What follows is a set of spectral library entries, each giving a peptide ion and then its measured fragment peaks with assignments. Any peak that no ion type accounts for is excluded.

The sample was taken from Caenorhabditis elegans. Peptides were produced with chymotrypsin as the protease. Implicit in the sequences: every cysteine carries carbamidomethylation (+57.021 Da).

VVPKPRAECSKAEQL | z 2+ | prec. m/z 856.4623
[171.15, 417] a2,
[173.09, 24] internal-AE-CO,
[197.13, 33] internal-VP,
[199.14, 113] b2,
[201.09, 41] internal-AE,
[226.16, 302] internal-PK,
[240.10, 84] internal-EQ-H2O,
[242.15, 161] y2-H2O,
[258.11, 40] internal-EQ,
[260.16, 70] y2,
[329.15, 27] internal-AEQ,
[329.18, 15] internal-KAE,
[376.17, 13] internal-CSK,
[479.31, 17] internal-PKPR,
[588.34, 29] y5,
[626.85, 13] b11²⁺,
[675.37, 16] y6,
[677.45, 15] b6,
[679.39, 49] internal-PKPRAE,
[849.53, 17] a8,
[877.53, 32] b8,
[1096.60, 18] a10,
[1124.59, 20] b10,
[1235.66, 15] b11-NH3,
[1252.69, 173] b11,
[1270.62, 33] y11-H2O,
[1271.61, 96] y11-NH3,
[1288.63, 357] y11,
[1295.73, 105] a12,
[1305.72, 96] b12-H2O,
[1323.72, 149] b12,
[1416.73, 62] y12,
[1424.77, 61] a13,
[1452.76, 220] b13,
[1495.77, 45] y13-H2O,
[1513.78, 999] y13,
[1580.82, 43] b14,
[1612.85, 40] y14
How sure: 99%